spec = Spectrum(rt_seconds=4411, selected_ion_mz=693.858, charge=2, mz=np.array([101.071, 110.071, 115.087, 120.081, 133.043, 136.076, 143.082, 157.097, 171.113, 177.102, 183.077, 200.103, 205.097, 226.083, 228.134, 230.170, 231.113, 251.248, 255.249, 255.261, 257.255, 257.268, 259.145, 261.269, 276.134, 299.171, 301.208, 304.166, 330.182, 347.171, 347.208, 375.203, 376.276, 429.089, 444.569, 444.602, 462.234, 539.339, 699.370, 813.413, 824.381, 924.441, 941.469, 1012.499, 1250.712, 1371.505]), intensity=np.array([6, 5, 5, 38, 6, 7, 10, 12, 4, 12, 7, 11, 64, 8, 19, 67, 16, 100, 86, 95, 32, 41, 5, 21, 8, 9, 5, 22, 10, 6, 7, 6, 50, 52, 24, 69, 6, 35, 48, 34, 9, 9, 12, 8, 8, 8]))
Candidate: FGVAAQNC[+57.0215]YK[+229.1629]
Match confidence: 99%
Modifications: carbamidomethylation on C8 and a TMT 6/10/11-plex tag on K10
Chemical formula: C59[13C]4H96N15[15N]O17S
Matched intensity: 41%
From protein: Triosephosphate isomerase (A0A3Q2DJX4)
Observed mass: 1385.701 Da
Residues whose order the peaks leave open: F1-G2
Peak identities: Imm-Q (101.071) | Imm-F (120.081) | Imm-C(cam) (133.043) | Imm-Y (136.076) | a2 (177.102) | b2 (205.097) | int(GVA) (228.134) | tag ion (230.170) | int(GVAA) (299.171) | b3 (304.166) | a4 (347.208) | b4 (375.203) | y1 (376.276) | y2 (539.339) | y3 (699.370) | y4 (813.413) | y5-NH3 (924.441) | y5 (941.469) | y6 (1012.499)

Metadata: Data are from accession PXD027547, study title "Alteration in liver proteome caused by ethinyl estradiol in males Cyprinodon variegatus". The sample derives from Cyprinodon variegatus. Sample details: run type: fraction series; material: liver; sex: male; TMT mix: 5 ethinyl estradiol 100 ng/L pools and 5 solvent control (DMSO) pools; time: 7 days exposure. Protease: trypsin. For these measurements the instrument was LTQ Orbitrap Elite.